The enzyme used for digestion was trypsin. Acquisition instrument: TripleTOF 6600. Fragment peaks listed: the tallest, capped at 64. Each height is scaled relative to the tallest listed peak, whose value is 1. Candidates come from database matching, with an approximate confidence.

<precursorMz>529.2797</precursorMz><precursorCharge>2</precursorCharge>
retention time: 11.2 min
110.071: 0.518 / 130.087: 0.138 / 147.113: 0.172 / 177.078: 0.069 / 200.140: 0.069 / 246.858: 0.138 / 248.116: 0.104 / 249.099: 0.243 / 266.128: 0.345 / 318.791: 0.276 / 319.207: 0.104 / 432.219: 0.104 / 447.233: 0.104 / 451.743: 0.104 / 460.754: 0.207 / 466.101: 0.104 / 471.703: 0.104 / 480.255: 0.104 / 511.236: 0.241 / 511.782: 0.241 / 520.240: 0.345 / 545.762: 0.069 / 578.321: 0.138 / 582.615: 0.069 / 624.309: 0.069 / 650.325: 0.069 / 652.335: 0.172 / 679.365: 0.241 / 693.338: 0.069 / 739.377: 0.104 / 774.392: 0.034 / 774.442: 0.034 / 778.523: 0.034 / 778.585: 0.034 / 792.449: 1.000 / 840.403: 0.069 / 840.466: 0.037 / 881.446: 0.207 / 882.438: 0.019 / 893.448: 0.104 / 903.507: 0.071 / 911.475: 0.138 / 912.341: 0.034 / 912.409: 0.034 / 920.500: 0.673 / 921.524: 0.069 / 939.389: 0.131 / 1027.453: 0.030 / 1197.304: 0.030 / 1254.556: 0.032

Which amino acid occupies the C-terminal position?
Residue: lysine (K).

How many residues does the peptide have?
Number of residues: 10.

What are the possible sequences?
{"HQLTSTATAK": 0.90}

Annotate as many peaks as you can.
ion	m/z
y8	792.449
y9	920.500
immonium H	110.071
b2	266.128
b2-NH3	249.099
y7	679.365
y9^2	460.754
y1	147.113
y1-NH3	130.087
y6	578.321
b9	911.475
b2-H2O	248.116
b9-H2O^2	447.233
y9-H2O^2	451.743
b4	480.255
b7	739.377
b9-H2O	893.448
y2-H2O	200.140
b6-H2O	650.325
y8-H2O	774.442

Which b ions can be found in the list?
b2, b4, b7 and b9.

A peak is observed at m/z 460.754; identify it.
m/z 460.754 is labelled y9^2, which refers to the last 9 residues (QLTSTATAK), charge 2+.

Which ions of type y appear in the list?
y1, y6, y7, y8 and y9.